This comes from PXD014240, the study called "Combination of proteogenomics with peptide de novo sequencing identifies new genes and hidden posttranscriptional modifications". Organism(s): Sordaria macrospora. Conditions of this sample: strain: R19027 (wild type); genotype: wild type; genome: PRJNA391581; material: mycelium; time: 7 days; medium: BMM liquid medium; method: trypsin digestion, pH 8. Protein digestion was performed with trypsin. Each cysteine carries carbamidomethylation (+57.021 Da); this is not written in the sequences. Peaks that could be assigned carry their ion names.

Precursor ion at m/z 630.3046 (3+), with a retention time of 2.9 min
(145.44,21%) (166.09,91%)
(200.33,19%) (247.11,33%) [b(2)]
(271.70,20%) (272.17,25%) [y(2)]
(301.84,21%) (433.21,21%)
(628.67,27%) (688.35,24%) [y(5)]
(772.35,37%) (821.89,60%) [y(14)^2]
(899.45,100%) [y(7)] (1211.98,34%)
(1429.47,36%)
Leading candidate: VM(ox)VTKDEGNPNKQCPR
Confidence in the match: 90%
Mods: oxidation on M2 | Monoisotopic mass: 1887.8931 Da | Precursor error: -0.6 ppm | Explained intensity: 42% | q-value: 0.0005 | From protein: Uncharacterized protein (SMACR_01216, A0A8S8ZIA7) | Residues: 276-291 | Observed mass: 1887.892 Da | Order taken from the database: V1-M2, V3-N9, P10-N11, K12-C14, P15-R16